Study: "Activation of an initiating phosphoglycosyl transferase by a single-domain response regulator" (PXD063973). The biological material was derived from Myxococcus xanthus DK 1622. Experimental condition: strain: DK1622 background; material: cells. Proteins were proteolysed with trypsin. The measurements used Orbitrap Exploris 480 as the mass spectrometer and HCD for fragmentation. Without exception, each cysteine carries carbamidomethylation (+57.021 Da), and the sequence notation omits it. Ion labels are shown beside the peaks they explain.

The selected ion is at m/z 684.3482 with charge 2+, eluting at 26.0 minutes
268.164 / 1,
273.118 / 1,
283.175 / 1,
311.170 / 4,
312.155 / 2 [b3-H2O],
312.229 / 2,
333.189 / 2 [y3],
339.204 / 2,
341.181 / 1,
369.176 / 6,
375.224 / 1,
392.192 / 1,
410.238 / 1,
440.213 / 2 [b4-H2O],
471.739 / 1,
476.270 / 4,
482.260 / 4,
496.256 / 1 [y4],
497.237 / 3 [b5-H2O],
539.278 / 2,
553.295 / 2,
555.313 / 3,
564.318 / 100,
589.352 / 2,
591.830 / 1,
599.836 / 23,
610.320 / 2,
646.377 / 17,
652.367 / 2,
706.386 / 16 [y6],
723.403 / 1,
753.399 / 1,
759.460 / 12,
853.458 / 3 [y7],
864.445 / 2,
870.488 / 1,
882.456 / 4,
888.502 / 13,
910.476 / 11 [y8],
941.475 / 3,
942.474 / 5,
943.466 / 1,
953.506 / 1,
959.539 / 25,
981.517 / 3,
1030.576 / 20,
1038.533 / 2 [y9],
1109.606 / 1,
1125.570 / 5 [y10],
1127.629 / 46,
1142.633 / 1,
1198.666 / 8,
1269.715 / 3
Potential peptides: {"ELSQGFPLYASR": "very likely, 90%"}
Formula: C62H94N16O19 | Theoretical neutral mass: 1366.6881 Da | Share of listed intensity explained: 12% | Bonds covered: 7 of 11 | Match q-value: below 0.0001 | Source protein: Serine hydroxymethyltransferase (glyA, Q1D345) | Location: 405-416 | Residues the ladder does not order: E1-L2, P7-L8, A10-R12
Probable second peptide in the scan: VAAPAAELGLTEVK [z=2] - b4 339.204 | y3 375.224 | b5 410.238 | y4 476.270 | y5 589.352 | b7 610.320 | y6 646.377 | b8 723.403 | y7 759.460 | y8 888.502 | y9 959.539 | y10 1030.576 | y11 1127.629 | y12 1198.666